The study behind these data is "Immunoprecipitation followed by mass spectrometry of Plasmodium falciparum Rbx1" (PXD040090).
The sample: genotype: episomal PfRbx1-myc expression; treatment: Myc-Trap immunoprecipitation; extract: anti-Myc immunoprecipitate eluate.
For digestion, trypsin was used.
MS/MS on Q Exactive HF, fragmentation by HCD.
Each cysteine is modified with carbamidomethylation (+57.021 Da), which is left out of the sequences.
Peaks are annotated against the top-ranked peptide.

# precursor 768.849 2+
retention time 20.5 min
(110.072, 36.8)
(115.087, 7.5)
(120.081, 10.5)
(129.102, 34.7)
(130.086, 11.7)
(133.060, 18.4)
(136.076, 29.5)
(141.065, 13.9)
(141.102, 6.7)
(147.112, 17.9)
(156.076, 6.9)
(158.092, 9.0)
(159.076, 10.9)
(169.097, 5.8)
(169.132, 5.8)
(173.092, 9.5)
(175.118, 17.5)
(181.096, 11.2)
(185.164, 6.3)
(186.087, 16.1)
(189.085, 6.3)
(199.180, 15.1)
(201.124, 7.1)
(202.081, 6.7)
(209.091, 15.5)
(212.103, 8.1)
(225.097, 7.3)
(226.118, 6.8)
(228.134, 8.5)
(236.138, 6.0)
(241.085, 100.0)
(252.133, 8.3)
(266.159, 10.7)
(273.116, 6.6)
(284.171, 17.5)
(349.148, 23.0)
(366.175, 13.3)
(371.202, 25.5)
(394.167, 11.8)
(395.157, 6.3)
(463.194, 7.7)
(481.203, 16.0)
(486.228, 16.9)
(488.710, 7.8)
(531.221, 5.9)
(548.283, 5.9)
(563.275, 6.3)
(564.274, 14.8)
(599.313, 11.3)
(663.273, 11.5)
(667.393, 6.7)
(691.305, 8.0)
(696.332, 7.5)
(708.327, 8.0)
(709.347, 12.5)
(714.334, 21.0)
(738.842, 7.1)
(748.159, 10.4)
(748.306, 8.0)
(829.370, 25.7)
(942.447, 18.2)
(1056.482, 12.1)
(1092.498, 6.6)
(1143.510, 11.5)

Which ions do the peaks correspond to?
110.072  immonium H
129.102  y_1-H2O
829.370  y_7
371.202  y_3
714.334  y_6
942.447  y_8
147.112  y_1
284.171  y_2
486.228  y_4
481.203  b_5
209.091  b_2
366.175  a_4
1056.482  y_9
394.167  b_4
130.086  y_1-NH3
1143.510  y_10
599.313  y_5
181.096  a_2
266.159  y_2-H2O
252.133  a_3
708.327  b_7
691.305  b_7-NH3
463.194  b_5-H2O
696.332  y_6-H2O
273.116  int(ANS)

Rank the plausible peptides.
1. [Gln->pyro-Glu]-QPANSNLDDIDSHK (secure)

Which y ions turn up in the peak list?
y1, y2, y3, y4, y5, y6, y7, y8, y9 and y10.

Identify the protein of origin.
Parasitophorous vacuolar protein 2 (PF3D7_1226900, Q8I5E9), residues 306 to 319.